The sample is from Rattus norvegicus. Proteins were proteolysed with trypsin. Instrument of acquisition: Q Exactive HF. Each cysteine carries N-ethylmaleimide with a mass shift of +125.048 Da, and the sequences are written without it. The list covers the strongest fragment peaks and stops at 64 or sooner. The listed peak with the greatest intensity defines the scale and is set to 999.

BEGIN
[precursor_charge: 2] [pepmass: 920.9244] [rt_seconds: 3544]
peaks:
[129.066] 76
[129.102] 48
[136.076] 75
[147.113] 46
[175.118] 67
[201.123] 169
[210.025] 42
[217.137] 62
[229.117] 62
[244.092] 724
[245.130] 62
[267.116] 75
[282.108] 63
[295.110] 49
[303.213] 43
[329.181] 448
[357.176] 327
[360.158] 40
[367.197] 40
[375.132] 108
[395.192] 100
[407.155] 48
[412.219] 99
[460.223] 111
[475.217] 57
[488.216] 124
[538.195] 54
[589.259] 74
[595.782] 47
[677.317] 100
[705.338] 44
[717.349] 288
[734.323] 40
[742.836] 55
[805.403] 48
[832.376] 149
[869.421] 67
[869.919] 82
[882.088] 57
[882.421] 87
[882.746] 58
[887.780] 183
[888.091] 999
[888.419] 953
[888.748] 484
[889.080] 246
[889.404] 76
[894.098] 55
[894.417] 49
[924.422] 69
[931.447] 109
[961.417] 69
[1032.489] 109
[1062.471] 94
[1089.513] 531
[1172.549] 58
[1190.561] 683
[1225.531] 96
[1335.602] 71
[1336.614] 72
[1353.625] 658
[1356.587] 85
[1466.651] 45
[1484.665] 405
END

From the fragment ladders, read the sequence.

The precursor is at m/z 920.9244, its charge is 2+, and its neutral mass is 1839.834 Da.

Start at 19.018 (water plus a proton) and follow the y series from the C-terminus:
y1 147.113: +128.095 = K
y2 303.213: +156.100 = R
y4 717.349: +414.136 = maybe C(+125.05) + W; order not shown
y5 832.376: +115.027 = D
y6 931.447: +99.071 = V
y7 1032.489: +101.042 = T
y8 1089.513: +57.024 = G
y9 1190.561: +101.048 = T
y10 1353.625: +163.064 = Y
y11 1484.665: +131.040 = M
End of the y ladder to MH+: 356.18 = an unresolved gap

b series, reading in from the N-terminus, initial value a proton (1.007):
b(n) 129.066: +128.059 = maybe Q, or A + G; order not shown
b(n) 244.092: +115.026 = D
b(n) 357.176: +113.084 = L/I
b(n) 488.216: +131.040 = M

These singly charged ions give only part of the sequence: <128.059>DLMYTGTVD<414.136>RK. Any L could be I.

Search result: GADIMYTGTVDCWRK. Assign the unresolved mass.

Gap 128.059 -> GA (128.059)
Gap 414.136 -> C[Nethylmaleimide]W (414.136)
Calculated mass 1839.828 Da; observed 1839.834 Da.

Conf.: 99%
Peak identities: 129.066: b2 | 129.102: y1-H2O | 136.076: imm Y | 147.113: y1 | 201.123: TV internal | 217.137: IM-CO internal | 229.117: DI internal | 244.092: b3 | 245.130: IM internal | 267.116: MY-CO internal | 295.110: MY internal | 303.213: y2 | 329.181: a4 | 357.176: b4 | 360.158: DIM internal | 460.223: a5 | 488.216: b5 | 595.782: y9^2 | 677.317: y10^2 | 717.349: y4 | 734.323: b7-H2O | 742.836: y11^2 | 832.376: y5 | 931.447: y6 | 1032.489: y7 | 1089.513: y8 | 1172.549: y9-H2O | 1190.561: y9 | 1335.602: y10-H2O | 1336.614: y10-H2O+i | 1353.625: y10 | 1466.651: y11-H2O | 1484.665: y11